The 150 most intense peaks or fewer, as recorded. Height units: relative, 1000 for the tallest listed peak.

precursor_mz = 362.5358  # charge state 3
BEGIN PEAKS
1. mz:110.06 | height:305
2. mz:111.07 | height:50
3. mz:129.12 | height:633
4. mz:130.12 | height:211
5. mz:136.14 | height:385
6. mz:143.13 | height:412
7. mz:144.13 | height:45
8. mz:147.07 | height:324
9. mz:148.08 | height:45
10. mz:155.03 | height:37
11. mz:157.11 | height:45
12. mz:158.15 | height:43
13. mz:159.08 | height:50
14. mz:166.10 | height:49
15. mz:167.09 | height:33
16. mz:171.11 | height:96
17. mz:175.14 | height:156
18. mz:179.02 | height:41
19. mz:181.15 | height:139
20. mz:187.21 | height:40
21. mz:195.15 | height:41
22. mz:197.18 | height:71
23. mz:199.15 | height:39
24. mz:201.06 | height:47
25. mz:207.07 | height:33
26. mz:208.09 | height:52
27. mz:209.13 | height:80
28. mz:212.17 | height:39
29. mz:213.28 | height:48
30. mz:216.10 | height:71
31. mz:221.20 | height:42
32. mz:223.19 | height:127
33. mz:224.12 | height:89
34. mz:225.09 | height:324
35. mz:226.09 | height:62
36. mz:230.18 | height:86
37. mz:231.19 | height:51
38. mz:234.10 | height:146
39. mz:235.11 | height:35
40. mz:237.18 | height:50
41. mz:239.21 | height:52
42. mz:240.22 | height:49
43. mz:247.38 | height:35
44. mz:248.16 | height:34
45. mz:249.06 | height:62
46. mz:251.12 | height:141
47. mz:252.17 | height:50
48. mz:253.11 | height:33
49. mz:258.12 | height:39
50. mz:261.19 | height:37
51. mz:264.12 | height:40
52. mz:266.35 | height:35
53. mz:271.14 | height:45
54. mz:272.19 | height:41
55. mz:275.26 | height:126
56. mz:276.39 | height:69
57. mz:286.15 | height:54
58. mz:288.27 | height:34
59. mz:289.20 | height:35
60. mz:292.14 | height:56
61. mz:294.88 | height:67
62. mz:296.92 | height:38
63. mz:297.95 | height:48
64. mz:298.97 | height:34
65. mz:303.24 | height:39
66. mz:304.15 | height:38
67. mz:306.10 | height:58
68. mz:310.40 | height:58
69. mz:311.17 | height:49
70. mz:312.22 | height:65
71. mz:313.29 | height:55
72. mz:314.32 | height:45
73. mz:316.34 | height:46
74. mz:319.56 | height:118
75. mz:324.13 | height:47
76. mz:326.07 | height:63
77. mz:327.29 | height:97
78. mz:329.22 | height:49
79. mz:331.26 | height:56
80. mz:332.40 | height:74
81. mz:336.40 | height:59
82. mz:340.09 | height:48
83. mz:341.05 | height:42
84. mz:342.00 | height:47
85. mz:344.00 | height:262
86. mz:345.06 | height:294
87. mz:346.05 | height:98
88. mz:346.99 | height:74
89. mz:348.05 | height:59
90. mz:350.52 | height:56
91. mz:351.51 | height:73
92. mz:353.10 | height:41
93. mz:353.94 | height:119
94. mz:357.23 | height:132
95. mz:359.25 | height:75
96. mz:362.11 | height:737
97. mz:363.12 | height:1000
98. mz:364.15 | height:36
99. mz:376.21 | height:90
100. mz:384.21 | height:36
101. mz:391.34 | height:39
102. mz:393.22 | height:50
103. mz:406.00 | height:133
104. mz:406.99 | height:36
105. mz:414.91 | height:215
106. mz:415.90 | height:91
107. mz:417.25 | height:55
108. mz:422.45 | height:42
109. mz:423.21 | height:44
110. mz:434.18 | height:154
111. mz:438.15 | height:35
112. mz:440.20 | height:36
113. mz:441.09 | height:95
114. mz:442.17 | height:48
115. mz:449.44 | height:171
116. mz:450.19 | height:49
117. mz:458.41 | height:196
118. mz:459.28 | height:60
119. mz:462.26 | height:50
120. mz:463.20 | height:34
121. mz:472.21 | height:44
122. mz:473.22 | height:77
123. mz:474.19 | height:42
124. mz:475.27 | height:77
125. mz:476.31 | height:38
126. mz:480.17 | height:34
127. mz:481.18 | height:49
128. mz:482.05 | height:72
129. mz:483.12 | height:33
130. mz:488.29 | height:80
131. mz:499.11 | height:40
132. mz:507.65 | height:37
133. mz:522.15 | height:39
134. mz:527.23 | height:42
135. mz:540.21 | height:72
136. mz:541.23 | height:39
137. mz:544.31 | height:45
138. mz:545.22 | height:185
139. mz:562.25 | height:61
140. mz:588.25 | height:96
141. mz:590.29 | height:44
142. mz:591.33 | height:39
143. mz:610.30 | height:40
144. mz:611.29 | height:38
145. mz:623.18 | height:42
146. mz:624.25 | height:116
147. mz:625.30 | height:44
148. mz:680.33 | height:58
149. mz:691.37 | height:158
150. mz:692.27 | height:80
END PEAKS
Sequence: AVSHTDVTKK, very strong, 99%
Modifications: none | Calculated mass: 1084.5877 Da | Bond coverage: 8 of 9 | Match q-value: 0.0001 | Neutral mass: 1084.586 Da | Order not fixed by the main ion series: A1-V2
Identified fragments: y1 (147.07) | y2 (275.26) | y3 (376.21) | y4 (475.27) | y5 (590.29) | y6 (691.37) | y7^2 (414.91) | y8^2 (458.41) | b2 (171.11) | y1-H2O (129.12) | a2 (143.13) | imm. H (110.06) | y6 13C (692.27)

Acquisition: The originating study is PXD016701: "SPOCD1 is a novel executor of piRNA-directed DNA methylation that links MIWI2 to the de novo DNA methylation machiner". In terms of species, the sample is from Mus musculus. Experimental condition: material: foetal testis; time: embryonic day 16.5; genotype: Spocd1 HA-tagged (Spocd1HA/+); treatment: benzonase; extract: anti-HA immunoprecipitation. Digest: trypsin. Note that the data were acquired on Orbitrap Fusion Lumos with HCD fragmentation. Fragment m/z values are accurate only to about 0.5.